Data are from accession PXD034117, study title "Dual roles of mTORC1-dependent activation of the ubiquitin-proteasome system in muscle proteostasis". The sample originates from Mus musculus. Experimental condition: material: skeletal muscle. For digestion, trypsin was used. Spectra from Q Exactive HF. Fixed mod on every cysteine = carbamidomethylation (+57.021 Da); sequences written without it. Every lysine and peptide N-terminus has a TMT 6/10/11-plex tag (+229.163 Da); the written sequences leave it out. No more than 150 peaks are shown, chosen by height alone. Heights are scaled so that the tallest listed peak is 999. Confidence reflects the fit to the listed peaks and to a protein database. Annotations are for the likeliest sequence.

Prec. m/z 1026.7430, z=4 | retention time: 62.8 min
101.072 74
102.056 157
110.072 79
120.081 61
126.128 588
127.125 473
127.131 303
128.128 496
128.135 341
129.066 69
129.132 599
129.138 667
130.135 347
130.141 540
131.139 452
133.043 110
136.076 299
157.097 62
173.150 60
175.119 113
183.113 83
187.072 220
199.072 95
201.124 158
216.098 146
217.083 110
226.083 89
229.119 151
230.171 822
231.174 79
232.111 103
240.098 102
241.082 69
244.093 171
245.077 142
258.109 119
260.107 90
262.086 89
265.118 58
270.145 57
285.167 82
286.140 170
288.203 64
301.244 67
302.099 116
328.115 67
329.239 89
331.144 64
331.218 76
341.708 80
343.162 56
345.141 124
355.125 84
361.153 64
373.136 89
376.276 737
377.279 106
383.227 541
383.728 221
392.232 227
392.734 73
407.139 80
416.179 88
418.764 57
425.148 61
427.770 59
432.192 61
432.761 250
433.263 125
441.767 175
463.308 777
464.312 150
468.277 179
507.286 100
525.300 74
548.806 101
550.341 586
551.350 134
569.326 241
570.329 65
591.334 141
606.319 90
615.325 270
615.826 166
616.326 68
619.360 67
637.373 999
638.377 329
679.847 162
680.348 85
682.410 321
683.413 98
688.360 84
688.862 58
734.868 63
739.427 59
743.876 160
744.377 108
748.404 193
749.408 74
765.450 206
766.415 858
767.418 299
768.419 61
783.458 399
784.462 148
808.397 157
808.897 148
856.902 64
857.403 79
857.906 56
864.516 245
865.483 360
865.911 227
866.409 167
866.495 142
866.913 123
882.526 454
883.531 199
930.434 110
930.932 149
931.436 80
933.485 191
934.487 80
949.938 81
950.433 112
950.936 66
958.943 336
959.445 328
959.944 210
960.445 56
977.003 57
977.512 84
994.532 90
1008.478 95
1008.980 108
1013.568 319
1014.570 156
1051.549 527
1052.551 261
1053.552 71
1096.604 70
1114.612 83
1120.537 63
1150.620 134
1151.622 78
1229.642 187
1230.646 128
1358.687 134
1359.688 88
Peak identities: y4 = 637.373; y5 = 766.415; intact tag = 230.171; y2 = 463.308; y1 = 376.276; reporter = 129.138; reporter = 129.132; reporter = 126.128; y3 = 550.341; b5-H2O 2+ = 383.227; reporter = 130.141; y8 = 1051.549; reporter = 128.128; reporter = 127.125; b6 = 882.526; reporter = 131.139; b5 = 783.458; y6 = 865.483; reporter = 130.135; reporter = 128.135; b15 2+ = 958.943; y4 M+1 = 638.377; b15 2+ M+1 = 959.445; b4 = 682.410; b7 = 1013.568; reporter = 127.131; immonium Y = 136.076; y5 M+1 = 767.418; b9 2+ = 615.325; y8 M+1 = 1052.551; b6-H2O 2+ = 432.761; b6-H2O = 864.516; b3 = 569.326; b13 2+ = 865.911; b5 2+ = 392.232; b5-H2O 2+ M+1 = 383.728; EG internal = 187.072; b15 2+ M+2 = 959.944; b5-H2O = 765.450; b6 M+1 = 883.531; y5-H2O = 748.404; b9 = 1229.642; b2 = 468.277; b6 2+ = 441.767; NE internal = 244.093; EGV internal = 286.140; b13 2+ M+1 = 866.409; b9 2+ M+1 = 615.826; b10 2+ = 679.847; b11 2+ = 743.876; TV internal = 201.124; immonium E = 102.056; b12 2+ = 808.397; b7 M+1 = 1014.570; EV internal = 229.119; y2 M+1 = 464.312; b14 2+ M+1 = 930.932; b12 2+ M+1 = 808.897; b5 M+1 = 784.462; TN internal = 216.098; DE internal = 245.077; y9 = 1150.620; y3 M+1 = 551.350; b10 = 1358.687; b9 M+1 = 1230.646; b6-H2O 2+ M+1 = 433.263; TNE internal = 345.141; b13 2+ M+2 = 866.913; EQ internal = 258.109; DEG internal = 302.099; b15-NH3 2+ = 950.433; immonium C(cam) = 133.043; TD internal = 217.083; b14 2+ = 930.434; b16 2+ M+1 = 1008.980; b11 2+ M+1 = 744.377; y1 M+1 = 377.279; CV-CO internal = 232.111; EQ-H2O internal = 240.098; b8-H2O 2+ = 548.806; b7 2+ = 507.286; b4 M+1 = 683.413; b16 2+ = 1008.478; TD-H2O internal = 199.072; y7 = 994.532; b9-H2O 2+ = 606.319; CV internal = 260.107; TC internal = 262.086; NE-H2O internal = 226.083; DEQ internal = 373.136; b10 M+1 = 1359.688; ATNE internal = 416.179; b10 2+ M+1 = 680.348; DEQ-H2O internal = 355.125; b8 = 1114.612; TV-H2O internal = 183.113; b3 2+ = 285.167; b15-H2O 2+ = 949.938; YTC-H2O internal = 407.139; b14 2+ M+2 = 931.436; b4 2+ = 341.708; intact tag M+1 = 231.174; immonium H = 110.072; b13-NH3 2+ = 857.403; y9 M+1 = 1151.622; b1 = 331.218; immonium Q = 101.072; y5-H2O M+1 = 749.408; b5 2+ M+1 = 392.734; y8 M+2 = 1053.552; b8-H2O = 1096.604; b9 2+ M+2 = 616.326; y4-H2O = 619.360; b15-NH3 2+ M+1 = 950.936; b3 M+1 = 570.329; CVA internal = 331.144; TCV internal = 361.153; b13-H2O 2+ = 856.902; b11-H2O 2+ = 734.868; GV internal = 157.097; y5 M+2 = 768.419; YTC internal = 425.148; TCVA internal = 432.192; YT internal = 265.118; NEV internal = 343.162; b13-NH3 2+ M+1 = 857.906; b15 2+ M+3 = 960.445
ID: THTLTVMTDEQEDEGVYTCVATNEVGEVESSSK
Certainty: secure
Molecular formula: C165[13C]8H277N41[15N]2O67S2
Precursor mass error: +4.6 ppm
Bond coverage: 25 of 32
Protein: Titin (Ttn, A2ASS6)
Location: 32376-32408
Neutral mass: 4102.943 Da
Residues the ladder does not order: Y17-E24